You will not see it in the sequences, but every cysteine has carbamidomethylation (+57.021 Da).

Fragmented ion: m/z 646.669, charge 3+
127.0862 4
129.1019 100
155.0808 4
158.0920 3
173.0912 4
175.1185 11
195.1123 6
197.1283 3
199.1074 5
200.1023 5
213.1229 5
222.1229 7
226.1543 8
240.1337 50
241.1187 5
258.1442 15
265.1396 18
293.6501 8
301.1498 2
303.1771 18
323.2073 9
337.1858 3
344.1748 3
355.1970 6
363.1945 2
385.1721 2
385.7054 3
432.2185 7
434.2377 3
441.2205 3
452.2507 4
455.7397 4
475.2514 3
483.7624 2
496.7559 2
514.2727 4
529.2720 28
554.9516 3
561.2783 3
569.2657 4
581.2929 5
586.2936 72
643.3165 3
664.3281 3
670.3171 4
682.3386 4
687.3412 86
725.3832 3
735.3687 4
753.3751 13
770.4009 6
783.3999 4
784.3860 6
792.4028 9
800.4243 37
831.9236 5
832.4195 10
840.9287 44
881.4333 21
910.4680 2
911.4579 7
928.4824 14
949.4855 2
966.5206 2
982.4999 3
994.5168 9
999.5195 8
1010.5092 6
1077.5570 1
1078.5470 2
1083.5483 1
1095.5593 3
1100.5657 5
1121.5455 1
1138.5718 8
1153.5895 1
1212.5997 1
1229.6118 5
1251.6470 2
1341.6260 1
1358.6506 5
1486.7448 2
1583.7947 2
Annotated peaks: 127.0862 = int(GP-CO), 155.0808 = int(GP), 158.0920 = y1-NH3, 173.0912 = int(TA), 175.1185 = y1, 195.1123 = int(PP), 200.1023 = int(AQ), 226.1543 = int(PK), 240.1337 = b2-H2O, 241.1187 = b2-NH3, 258.1442 = b2, 265.1396 = y5(2+), 293.6501 = y6(2+), 301.1498 = int(TAQ), 303.1771 = y3, 323.2073 = int(PPK), 337.1858 = b3-H2O, 344.1748 = y7(2+), 355.1970 = b3, 385.1721 = int(TGPE), 432.2185 = y4, 434.2377 = b4-H2O, 452.2507 = b4, 455.7397 = y9-H2O(2+), 496.7559 = b9-H2O(2+), 529.2720 = y5, 561.2783 = b10-NH3(2+), 569.2657 = y6-NH3, 581.2929 = int(PPKEE), 586.2936 = y6, 670.3171 = y7-NH3, 682.3386 = int(PPKEET), 687.3412 = y7, 735.3687 = y14-NH3(2+), 783.3999 = y8-NH3, 792.4028 = y15(2+), 800.4243 = y8, 831.9236 = y16-H2O(2+), 832.4195 = y16-NH3(2+), 840.9287 = y16(2+), 910.4680 = y9-H2O, 911.4579 = y9-NH3, 928.4824 = y9, 982.4999 = y10-NH3, 999.5195 = y10, 1010.5092 = b9, 1083.5483 = y11-NH3, 1100.5657 = y11, 1121.5455 = b10-NH3, 1138.5718 = b10, 1229.6118 = y12, 1251.6470 = b11, 1341.6260 = y13-NH3, 1358.6506 = y13, 1486.7448 = y14, 1583.7947 = y15
Best hit: KEPPKEETAQLTGPEAGR 99%
PTMs: none
Chemical formula: C82H136N24O30
Monoisotopic mass: 1936.9854 Da
Share of listed intensity explained: 73%
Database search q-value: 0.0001
Protein match: Protein PRRC2A (PRRC2A, P48634)
Taxon: Homo sapiens
Neutral mass: 1936.985 Da

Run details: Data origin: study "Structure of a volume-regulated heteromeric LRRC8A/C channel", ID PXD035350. The study covers Homo sapiens and Mus musculus. enzyme=trypsin. Source instrument: Orbitrap Exploris 480.